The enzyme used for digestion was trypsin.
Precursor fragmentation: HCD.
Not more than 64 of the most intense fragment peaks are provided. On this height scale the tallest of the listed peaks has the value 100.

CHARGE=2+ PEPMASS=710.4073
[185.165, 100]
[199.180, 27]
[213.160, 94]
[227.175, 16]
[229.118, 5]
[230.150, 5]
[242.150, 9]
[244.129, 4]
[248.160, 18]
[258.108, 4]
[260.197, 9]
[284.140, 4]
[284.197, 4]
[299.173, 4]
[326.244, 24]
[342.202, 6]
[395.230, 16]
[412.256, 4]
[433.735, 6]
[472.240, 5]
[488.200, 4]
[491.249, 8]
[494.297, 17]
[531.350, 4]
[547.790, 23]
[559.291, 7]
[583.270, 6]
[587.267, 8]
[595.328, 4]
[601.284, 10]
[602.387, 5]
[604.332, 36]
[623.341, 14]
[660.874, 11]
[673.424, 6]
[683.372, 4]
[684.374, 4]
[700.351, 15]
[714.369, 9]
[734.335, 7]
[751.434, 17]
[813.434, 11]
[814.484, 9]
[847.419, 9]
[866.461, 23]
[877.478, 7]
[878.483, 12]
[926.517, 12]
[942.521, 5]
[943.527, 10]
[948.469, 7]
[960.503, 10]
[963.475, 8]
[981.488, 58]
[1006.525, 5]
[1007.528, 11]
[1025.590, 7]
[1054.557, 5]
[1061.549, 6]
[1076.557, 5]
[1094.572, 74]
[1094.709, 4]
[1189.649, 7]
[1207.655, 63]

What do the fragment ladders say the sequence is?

Precursor record: m/z 710.4073 | charge 2+ | neutral mass 1418.800 Da.

Take water plus a proton (19.018) as the start and read the y series from the C-terminus:
y2 248.160: +229.142 = a mass that would fit K + T
y3 395.230: +147.070 = F
y4 494.297: +99.067 = V
y5 623.341: +129.044 = E
y6 751.434: +128.093 = K
y7 866.461: +115.027 = D
y8 981.488: +115.027 = D
y9 1094.572: +113.084 = L/I
y10 1207.655: +113.083 = L/I
MH+ exceeds the last y ion by 212.15, corresponding to a mass that would fit L/I + V

b ions: N-terminus first, starting mass one proton (1.007):
b2 213.160: +212.153 = a mass that would fit L/I + V
b3 326.244: +113.084 = L/I
b(n) 926.517: +600.273 = an unassigned stretch
b(n) 1025.590: +99.073 = V
What remains between the final b ion and the whole peptide (MH+, less water)? 376.21 = an unassigned stretch

So far the sequence reads [212.153 Da]LLDDKEVF[229.142 Da], with masses in place of the unread parts. Leu and Ile weigh the same, so both are written L.

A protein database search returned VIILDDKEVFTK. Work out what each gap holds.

VI accounts for the 212.153 gap (calc. 212.152).
TK accounts for the 229.142 gap (calc. 229.143).
The peptide's calculated mass is 1418.802 Da.

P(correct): 99%
Labelled peaks: {"a2": 185.165, "int II-CO": 199.180, "b2": 213.160, "int II": 227.175, "int LD": 229.118, "y2-H2O": 230.150, "int DK": 244.129, "y2": 248.160, "b3": 326.244, "int ILD": 342.202, "y3": 395.230, "y7^2": 433.735, "int LDDK": 472.240, "int DDKE": 488.200, "y8^2": 491.249, "y4": 494.297, "y9^2": 547.790, "y10-H2O^2": 595.328, "y10^2": 604.332, "y5": 623.341, "y11^2": 660.874, "y6": 751.434, "y7": 866.461, "b8": 926.517, "y8-H2O": 963.475, "y8": 981.488, "b9": 1025.590, "y9-H2O": 1076.557, "y9": 1094.572, "y10-H2O": 1189.649, "y10": 1207.655}
Probable co-eluting peptide: LGLQEGM(+15.99)AASAIIK, 2+, precursor 709.39. Ions: y2 260.197, b3 284.197, b4 412.256, y5 531.350, y6 602.387, y7 673.424, y9 877.478, y10 1006.525